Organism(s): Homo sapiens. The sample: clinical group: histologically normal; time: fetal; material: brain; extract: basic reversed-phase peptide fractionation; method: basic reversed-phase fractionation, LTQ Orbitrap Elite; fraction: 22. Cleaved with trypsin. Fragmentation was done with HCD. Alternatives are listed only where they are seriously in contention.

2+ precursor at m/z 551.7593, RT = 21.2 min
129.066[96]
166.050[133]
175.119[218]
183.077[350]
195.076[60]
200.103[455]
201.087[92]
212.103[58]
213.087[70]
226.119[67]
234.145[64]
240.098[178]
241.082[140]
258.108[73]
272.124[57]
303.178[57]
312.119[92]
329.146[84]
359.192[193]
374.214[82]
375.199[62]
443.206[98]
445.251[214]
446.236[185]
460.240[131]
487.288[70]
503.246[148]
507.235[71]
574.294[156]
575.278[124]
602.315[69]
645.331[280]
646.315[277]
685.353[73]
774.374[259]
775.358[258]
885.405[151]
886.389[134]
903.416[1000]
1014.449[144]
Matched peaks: {"y1+": 175.12, "y2+": 303.18, "y3+": 374.21, "y4+": 445.25, "y5+": 574.29, "y6+": 645.33, "y7+": 774.37, "y8+": 903.42, "b2+": 200.10, "b3+": 329.15, "y8-H2O+": 885.41, "y8-NH3+": 886.39, "y8-H2O++": 443.21, "y9-NH3+": 1014.45, "y9-H2O++": 507.24, "b2-NH3+": 183.08, "b3-NH3+": 312.12, "int. EA": 201.09, "int. QQ(deam)": 258.11, "int. AEA": 272.12}
Best candidate: AQQ(deam)EAEAAQR (confidence 99%)
Modified residues: deamidation on Q3; Calculated monoisotopic mass: 1101.5051 Da; Intensity explained: 62%; Backbone bonds with an ion: 8 of 9; Taxon: Homo sapiens; Precursor neutral mass: 1101.504 Da